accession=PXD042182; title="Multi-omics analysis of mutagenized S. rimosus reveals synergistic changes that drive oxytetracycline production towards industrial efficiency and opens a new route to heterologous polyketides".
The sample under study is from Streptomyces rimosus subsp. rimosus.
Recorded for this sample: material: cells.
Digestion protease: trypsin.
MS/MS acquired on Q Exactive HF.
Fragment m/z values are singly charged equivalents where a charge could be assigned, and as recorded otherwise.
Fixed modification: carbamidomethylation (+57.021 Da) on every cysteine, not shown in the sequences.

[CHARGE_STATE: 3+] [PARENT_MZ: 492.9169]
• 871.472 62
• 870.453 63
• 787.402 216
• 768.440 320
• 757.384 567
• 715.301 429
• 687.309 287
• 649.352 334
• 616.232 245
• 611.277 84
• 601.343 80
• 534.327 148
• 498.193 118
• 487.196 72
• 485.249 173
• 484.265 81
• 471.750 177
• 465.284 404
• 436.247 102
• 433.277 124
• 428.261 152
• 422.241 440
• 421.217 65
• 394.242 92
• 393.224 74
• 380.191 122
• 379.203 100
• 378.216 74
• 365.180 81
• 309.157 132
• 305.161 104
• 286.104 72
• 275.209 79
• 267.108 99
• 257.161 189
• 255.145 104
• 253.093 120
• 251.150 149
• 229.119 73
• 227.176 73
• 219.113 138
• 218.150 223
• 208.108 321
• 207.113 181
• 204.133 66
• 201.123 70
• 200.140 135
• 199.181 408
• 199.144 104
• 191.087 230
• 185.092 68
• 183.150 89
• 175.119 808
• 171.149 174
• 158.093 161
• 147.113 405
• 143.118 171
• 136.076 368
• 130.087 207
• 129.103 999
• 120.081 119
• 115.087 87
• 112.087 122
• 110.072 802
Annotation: 110.072 [imm. H], 129.103 [y1-H2O], 130.087 [y1-NH3], 136.076 [imm. Y], 147.113 [y1], 207.113 [a2], 275.209 [y2], 433.277 [y4], 487.196 [b4], 534.327 [y5], 616.232 [b5], 649.352 [y6], 687.309 [a6], 715.301 [b6]
Peptide call: AYDHEVIDTSAKK
Chance of being right: 99%
Mods: none
Formula: C64H101N17O23
Theoretical neutral mass: 1475.7256 Da
Precursor mass error: +2.2 ppm
From protein: Small ribosomal subunit protein uS10 (rpsJ, A0ABY3Z450)
Position in protein: 12-24
Species: Streptomyces rimosus
Observed mass: 1475.729 Da
Order not fixed by the main ion series: A1-H4, S10-A11